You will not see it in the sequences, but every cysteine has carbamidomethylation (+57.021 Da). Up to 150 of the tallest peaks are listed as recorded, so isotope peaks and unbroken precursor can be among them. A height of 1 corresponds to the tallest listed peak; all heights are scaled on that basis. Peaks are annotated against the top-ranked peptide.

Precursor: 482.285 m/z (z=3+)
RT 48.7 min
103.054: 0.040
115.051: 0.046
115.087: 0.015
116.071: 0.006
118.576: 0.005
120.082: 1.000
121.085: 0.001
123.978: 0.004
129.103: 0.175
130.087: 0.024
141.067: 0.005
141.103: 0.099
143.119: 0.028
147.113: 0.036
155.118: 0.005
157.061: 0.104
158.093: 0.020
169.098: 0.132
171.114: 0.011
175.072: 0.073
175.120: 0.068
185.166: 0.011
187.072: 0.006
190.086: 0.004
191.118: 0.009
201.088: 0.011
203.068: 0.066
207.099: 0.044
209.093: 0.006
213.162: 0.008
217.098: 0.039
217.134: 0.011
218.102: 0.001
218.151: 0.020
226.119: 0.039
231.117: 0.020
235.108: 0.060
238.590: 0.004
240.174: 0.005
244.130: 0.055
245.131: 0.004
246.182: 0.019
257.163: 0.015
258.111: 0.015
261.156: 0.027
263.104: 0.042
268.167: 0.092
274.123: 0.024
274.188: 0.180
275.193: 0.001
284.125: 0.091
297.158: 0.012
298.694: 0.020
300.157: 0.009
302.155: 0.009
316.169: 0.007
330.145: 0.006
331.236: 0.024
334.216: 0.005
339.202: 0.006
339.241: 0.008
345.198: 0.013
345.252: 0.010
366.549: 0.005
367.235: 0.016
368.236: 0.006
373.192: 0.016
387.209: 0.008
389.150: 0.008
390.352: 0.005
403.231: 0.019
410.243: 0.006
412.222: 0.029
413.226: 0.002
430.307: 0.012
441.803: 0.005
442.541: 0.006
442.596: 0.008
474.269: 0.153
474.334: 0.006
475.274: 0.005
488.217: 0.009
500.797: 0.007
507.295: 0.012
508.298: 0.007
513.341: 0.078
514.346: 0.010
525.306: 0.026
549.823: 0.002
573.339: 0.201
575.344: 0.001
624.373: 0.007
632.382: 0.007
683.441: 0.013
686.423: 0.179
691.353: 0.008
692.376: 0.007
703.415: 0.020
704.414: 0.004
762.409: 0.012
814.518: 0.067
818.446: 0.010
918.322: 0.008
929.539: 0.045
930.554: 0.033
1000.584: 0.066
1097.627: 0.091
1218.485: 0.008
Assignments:
120.082  immonium F
121.085  immonium F M+1
129.103  y1-H2O
130.087  y1-NH3
141.103  b3-H2O++
147.113  y1
246.182  y2
268.167  int(AVP)
339.202  int(AAVP)
345.252  y3
367.235  int(VPAV)
368.236  int(VPAV) M+1
373.192  b8-NH3++
513.341  y5
514.346  y5 M+1
683.441  y7
691.353  b7
Proposed peptide: KLGFMGGAAVPAVVK 0.90
Mods: none | Matched intensity: 38% | Bond coverage: 6 of 14 | From protein: BMP family ABC transporter substrate-binding protein (FUT82_12460, A0AAE6M7N3) | Neutral mass: 1443.833 Da

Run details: Recorded for this sample: material: cell pellet. Protease: trypsin. Instrument | Q Exactive.